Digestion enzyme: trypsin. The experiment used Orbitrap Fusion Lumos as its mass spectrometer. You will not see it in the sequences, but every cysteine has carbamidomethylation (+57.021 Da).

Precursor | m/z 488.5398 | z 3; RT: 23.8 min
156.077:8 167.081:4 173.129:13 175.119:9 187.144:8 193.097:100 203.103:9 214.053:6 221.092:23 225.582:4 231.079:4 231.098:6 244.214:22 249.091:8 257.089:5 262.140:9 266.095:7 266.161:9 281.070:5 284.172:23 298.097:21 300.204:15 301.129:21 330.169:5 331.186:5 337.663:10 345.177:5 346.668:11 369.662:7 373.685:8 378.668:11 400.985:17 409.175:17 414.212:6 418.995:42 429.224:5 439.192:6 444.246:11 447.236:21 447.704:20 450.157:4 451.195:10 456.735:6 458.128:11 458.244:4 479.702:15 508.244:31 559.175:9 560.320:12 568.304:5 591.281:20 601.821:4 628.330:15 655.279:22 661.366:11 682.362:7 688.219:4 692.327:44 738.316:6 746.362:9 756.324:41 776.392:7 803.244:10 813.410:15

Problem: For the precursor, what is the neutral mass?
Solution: 1462.598 Da, from (m/z − 1.00728) × 3.

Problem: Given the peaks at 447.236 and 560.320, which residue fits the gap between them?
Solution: The peaks are 113.084 apart, matching leucine or isoleucine (L/I) with residue mass 113.084.

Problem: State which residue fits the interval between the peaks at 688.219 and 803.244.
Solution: Delta = 115.025; match: aspartate (D) (residue mass 115.027).

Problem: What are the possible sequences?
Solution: CHCTEDTLYHK - almost certain

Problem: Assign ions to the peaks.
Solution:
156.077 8 none
167.081 4 none
173.129 13 none
175.119 9 none
187.144 8 none
193.097 100 none
203.103 9 none
214.053 6 none
221.092 23 none
225.582 4 none
231.079 4 none
231.098 6 none
244.214 22 none
249.091 8 none
257.089 5 none
262.140 9 none
266.095 7 none
266.161 9 y_2-18
281.070 5 none
284.172 23 y_2
298.097 21 b_2
300.204 15 none
301.129 21 none
330.169 5 none
331.186 5 y_5^2
337.663 10 none
345.177 5 none
346.668 11 none
369.662 7 none
373.685 8 none
378.668 11 none
400.985 17 none
409.175 17 none
414.212 6 none
418.995 42 none
429.224 5 y_3-18
439.192 6 none
444.246 11 none
447.236 21 y_3
447.704 20 none
450.157 4 none
451.195 10 none
456.735 6 none
458.128 11 b_3
458.244 4 none
479.702 15 none
508.244 31 none
559.175 9 b_4
560.320 12 y_4
568.304 5 none
591.281 20 none
601.821 4 none
628.330 15 none
655.279 22 none
661.366 11 y_5
682.362 7 none
688.219 4 b_5
692.327 44 none
738.316 6 none
746.362 9 none
756.324 41 none
776.392 7 y_6
803.244 10 b_6
813.410 15 none
Probably mixed in: GYTM(ox)VM(ox)DK (2+, m/z 488.71): 221.092 [b_2], 262.140 [y_2], 409.175 [y_3], 508.244 [y_4], 655.279 [y_5], 756.324 [y_6]